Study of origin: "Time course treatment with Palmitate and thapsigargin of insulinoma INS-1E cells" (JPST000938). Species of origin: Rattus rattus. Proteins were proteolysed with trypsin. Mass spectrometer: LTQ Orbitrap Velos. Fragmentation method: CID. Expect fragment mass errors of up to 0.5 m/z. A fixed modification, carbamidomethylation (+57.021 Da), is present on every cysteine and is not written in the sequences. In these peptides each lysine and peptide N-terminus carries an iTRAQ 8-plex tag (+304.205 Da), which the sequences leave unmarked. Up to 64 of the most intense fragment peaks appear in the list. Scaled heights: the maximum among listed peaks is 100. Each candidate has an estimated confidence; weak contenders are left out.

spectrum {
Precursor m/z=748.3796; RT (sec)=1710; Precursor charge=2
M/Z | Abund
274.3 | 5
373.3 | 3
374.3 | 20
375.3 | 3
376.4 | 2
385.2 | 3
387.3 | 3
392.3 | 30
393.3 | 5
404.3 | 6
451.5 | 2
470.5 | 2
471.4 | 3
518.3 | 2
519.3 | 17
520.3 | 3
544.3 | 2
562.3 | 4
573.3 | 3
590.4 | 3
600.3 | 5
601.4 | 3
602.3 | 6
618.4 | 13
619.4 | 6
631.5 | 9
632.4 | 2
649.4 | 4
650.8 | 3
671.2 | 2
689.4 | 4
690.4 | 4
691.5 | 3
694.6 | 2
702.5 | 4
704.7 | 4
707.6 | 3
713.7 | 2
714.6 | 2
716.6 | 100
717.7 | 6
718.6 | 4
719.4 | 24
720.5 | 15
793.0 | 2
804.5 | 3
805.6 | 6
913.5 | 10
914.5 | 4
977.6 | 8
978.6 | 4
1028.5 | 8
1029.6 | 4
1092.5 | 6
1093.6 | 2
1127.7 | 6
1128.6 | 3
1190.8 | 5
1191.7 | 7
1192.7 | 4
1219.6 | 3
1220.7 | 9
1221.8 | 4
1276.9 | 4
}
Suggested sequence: VDAECM[Oxidation]PVVR (confidence 90%)
Formula: C55[13C]7H106N17[15N]O20S2
Bonds covered: 7 of 9
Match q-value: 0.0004
Protein: Galectin-3-binding protein (Lgals3bp, O70513)
Protein positions: 197-206
Measured neutral mass: 1494.745 Da
Residues the ladder does not order: C5-M6, V9-R10
Interpreted peaks: 274.3 = y(2), 373.3 = y(3), 470.5 = y(4), 977.6 = y(8), 1092.5 = y(9), 404.3 = b(1), 519.3 = b(2), 590.4 = b(3), 719.4 = b(4), 600.3 = y(5)-17, 562.3 = a(3), 520.3 = b(2) iso1, 978.6 = y(8) iso1, 1093.6 = y(9) iso1